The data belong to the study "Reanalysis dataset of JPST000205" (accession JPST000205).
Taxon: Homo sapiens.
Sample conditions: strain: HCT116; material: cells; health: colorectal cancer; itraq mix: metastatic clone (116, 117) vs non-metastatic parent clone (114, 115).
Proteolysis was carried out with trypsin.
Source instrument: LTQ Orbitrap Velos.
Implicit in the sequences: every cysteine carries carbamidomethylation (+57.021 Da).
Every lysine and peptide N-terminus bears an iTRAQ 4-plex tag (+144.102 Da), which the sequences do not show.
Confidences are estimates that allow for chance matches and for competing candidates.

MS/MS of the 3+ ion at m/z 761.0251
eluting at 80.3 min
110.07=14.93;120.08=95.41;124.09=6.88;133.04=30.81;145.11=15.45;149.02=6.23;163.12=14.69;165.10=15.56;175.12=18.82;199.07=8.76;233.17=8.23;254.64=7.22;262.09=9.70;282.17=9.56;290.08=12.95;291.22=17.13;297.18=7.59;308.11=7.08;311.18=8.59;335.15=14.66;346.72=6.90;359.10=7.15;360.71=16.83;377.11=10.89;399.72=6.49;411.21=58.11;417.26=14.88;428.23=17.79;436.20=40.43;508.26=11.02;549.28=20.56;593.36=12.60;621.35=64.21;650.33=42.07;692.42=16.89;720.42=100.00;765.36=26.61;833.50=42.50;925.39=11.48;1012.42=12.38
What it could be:
1. HEPLVLFCESCDTLTCR: very strong
Formula: C93[13C]3H153N26[15N]O31S3 | Calculated monoisotopic mass: 2280.0459 Da | Precursor mass error: +3.3 ppm | Taxon: Homo sapiens | Order not shown by the fragments: F7-E9
Assigned peaks:
110.07=14.93 <H immonium>;120.08=95.41 <F immonium>;124.09=6.88 <?>;133.04=30.81 <C(cam) immonium>;145.11=15.45 <intact tag>;149.02=6.23 <?>;163.12=14.69 <?>;165.10=15.56 <?>;175.12=18.82 <y1>;199.07=8.76 <?>;233.17=8.23 <?>;254.64=7.22 <b3(2+)>;262.09=9.70 <internal TC>;282.17=9.56 <b1>;290.08=12.95 <internal CE>;291.22=17.13 <?>;297.18=7.59 <?>;308.11=7.08 <internal FC>;311.18=8.59 <b4(2+)>;335.15=14.66 <y2>;346.72=6.90 <?>;359.10=7.15 <internal CES-H2O>;360.71=16.83 <b5(2+)>;377.11=10.89 <internal CES>;399.72=6.49 <?>;411.21=58.11 <b2>;417.26=14.88 <b6(2+)>;428.23=17.79 <?>;436.20=40.43 <y3>;508.26=11.02 <b3>;549.28=20.56 <y4>;593.36=12.60 <a4>;621.35=64.21 <b4>;650.33=42.07 <y5>;692.42=16.89 <a5>;720.42=100.00 <b5>;765.36=26.61 <y6>;833.50=42.50 <b6>;925.39=11.48 <y7>;1012.42=12.38 <y8>